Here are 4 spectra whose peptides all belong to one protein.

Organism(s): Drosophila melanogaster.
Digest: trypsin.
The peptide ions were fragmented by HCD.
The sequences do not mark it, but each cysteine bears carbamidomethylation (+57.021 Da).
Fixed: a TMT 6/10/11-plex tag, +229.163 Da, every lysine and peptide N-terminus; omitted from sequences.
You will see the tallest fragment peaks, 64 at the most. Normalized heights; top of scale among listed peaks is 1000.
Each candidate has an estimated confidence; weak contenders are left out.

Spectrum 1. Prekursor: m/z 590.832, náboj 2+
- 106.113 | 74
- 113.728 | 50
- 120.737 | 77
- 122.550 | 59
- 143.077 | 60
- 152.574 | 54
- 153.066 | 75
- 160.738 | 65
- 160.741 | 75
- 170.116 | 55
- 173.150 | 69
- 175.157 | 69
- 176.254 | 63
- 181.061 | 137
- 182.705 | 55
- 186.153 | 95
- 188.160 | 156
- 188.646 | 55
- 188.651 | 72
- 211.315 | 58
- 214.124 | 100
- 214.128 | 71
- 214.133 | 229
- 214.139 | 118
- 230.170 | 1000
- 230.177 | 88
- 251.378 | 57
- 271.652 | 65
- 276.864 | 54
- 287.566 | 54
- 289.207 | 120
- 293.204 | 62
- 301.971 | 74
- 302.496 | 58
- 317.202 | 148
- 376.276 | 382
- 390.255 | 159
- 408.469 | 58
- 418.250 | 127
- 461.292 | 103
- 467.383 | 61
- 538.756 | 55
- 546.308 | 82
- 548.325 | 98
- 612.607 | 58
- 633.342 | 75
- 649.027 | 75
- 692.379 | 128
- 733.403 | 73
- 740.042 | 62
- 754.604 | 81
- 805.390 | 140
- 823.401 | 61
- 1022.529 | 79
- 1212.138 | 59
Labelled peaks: [(376.276, "y1 +K"), (548.325, "y3 +GD"), (692.379, "y5 +GS"), (317.202, "b1 +S"), (418.250, "b2 +T"), (546.308, "b4 +AG"), (633.342, "b5 +S"), (805.390, "b7 +GD"), (289.207, "a1"), (390.255, "a2"), (461.292, "a3"), (230.170, "whole tag")]
Candidate peptides:
* STAGSGDK: 0.99

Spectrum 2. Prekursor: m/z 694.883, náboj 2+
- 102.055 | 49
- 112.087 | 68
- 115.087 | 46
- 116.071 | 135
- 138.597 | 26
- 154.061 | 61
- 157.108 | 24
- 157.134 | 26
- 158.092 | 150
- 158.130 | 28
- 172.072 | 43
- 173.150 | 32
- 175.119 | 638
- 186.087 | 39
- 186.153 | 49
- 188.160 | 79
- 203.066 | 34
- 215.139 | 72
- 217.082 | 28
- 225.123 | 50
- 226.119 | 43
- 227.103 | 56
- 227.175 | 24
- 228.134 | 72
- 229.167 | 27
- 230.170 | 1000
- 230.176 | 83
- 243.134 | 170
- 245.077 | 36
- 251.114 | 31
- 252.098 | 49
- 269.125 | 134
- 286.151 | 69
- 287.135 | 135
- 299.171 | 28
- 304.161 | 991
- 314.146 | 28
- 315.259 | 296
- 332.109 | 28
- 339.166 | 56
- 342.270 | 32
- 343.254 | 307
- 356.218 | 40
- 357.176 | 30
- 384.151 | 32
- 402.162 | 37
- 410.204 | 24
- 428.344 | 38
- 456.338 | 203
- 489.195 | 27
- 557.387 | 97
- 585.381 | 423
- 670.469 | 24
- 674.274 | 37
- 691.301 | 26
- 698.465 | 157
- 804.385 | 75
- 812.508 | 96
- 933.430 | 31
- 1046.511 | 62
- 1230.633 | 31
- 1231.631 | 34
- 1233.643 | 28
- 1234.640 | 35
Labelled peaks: [(175.119, "y1 +R"), (304.161, "y2 +E"), (691.301, "y6"), (804.385, "y7 +L"), (933.430, "y8 +E"), (1046.511, "y9 +L"), (343.254, "b1 +I"), (456.338, "b2 +L"), (585.381, "b3 +E"), (698.465, "b4 +L"), (812.508, "b5 +N"), (157.108, "y1-H2O"), (158.092, "y1-NH3"), (286.151, "y2-H2O"), (287.135, "y2-NH3"), (402.162, "y3-NH3"), (489.195, "y4-NH3"), (674.274, "y6-NH3"), (315.259, "a1"), (428.344, "a2"), (557.387, "a3"), (670.469, "a4"), (186.087, "internal NA"), (203.066, "internal SD"), (215.139, "internal LE-CO"), (217.082, "internal DE-CO"), (225.123, "internal LE-H2O"), (228.134, "internal LN"), (243.134, "internal LE"), (245.077, "internal DE"), (299.171, "internal LNA"), (332.109, "internal SDE"), (339.166, "internal ELN-H2O"), (356.218, "internal LEL"), (357.176, "internal ELN"), (102.055, "Imm-E"), (112.087, "Imm-R-NH3"), (230.170, "whole tag")]
Candidate peptides:
* ILELNASDER: 0.99

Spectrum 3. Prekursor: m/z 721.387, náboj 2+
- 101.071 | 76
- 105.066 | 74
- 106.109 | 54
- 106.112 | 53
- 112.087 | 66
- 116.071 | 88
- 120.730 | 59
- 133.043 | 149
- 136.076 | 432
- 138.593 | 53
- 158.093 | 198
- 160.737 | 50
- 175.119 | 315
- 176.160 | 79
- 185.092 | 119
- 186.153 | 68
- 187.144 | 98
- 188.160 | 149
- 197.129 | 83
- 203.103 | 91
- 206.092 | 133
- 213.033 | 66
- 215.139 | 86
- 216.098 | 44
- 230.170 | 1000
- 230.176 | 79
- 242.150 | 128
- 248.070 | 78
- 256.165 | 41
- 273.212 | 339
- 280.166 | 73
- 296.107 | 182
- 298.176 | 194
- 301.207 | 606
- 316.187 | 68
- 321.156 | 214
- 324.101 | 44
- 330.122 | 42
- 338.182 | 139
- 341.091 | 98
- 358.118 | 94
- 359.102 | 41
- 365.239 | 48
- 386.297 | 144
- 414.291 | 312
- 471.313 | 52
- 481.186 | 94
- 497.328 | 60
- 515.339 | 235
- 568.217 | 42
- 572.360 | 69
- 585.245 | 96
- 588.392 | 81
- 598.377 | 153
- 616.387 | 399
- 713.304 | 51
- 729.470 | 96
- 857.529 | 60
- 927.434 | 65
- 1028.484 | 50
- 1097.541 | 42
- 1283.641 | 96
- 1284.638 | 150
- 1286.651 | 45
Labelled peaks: [(175.119, "y1 +R"), (338.182, "y2 +Y"), (585.245, "y4 +SC"), (713.304, "y5 +Q"), (927.434, "y7 +TL"), (1028.484, "y8 +T"), (301.207, "b1 +A"), (414.291, "b2 +I"), (515.339, "b3 +T"), (616.387, "b4 +T"), (729.470, "b5 +L"), (857.529, "b6 +Q"), (158.093, "y1-NH3"), (321.156, "y2-NH3"), (481.186, "y3-NH3"), (568.217, "y4-NH3"), (497.328, "b3-H2O"), (598.377, "b4-H2O"), (273.212, "a1"), (386.297, "a2"), (588.392, "a4"), (185.092, "internal TT-H2O"), (187.144, "internal IT-CO"), (197.129, "internal IT-H2O"), (203.103, "internal TT"), (215.139, "internal IT"), (216.098, "internal QS"), (242.150, "internal LQ"), (248.070, "internal SC"), (296.107, "internal CY-CO"), (298.176, "internal ITT-H2O"), (316.187, "internal ITT"), (324.101, "internal CY"), (101.071, "Imm-Q"), (112.087, "Imm-R-NH3"), (133.043, "Imm-C(cam)"), (136.076, "Imm-Y"), (230.170, "whole tag")]
Candidate peptides:
* AITTLQSCYR: 0.99

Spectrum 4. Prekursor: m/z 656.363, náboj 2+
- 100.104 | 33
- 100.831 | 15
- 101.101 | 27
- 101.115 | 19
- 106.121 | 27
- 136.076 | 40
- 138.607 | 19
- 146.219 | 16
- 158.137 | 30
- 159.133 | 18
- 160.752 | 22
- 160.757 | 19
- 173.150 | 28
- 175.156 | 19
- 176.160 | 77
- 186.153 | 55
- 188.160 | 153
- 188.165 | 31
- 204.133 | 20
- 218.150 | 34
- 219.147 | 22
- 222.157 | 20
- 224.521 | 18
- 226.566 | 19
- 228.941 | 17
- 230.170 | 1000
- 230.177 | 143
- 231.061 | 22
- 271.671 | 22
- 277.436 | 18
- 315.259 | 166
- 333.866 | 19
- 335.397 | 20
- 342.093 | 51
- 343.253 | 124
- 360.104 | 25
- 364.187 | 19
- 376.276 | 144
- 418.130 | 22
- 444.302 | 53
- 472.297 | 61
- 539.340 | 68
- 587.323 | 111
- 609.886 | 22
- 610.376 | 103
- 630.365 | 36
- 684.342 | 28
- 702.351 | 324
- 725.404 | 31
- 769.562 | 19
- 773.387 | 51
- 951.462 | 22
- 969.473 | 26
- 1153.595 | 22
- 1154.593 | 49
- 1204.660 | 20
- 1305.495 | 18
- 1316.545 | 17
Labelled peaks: [(376.276, "y1 +K"), (539.340, "y2 +Y"), (610.376, "y3 +A"), (725.404, "y4 +D"), (969.473, "y6 +ED"), (343.253, "b1 +I"), (472.297, "b2 +E"), (587.323, "b3 +D"), (702.351, "b4 +D"), (773.387, "b5 +A"), (951.462, "y6-H2O"), (684.342, "b4-H2O"), (315.259, "a1"), (444.302, "a2"), (342.093, "internal EDD-H2O"), (360.104, "internal EDD"), (136.076, "Imm-Y"), (230.170, "whole tag")]
Candidate peptides:
* IEDDAYK: 0.99

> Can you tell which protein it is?
Replication factor C subunit 2 (Rfc37, Q9VX15).

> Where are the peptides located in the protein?
STAGSGDK (10-17), ILELNASDER (96-105), IEDDAYK (213-219), AITTLQSCYR (232-241).

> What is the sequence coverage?
In residues: 35 of 353, or 10%.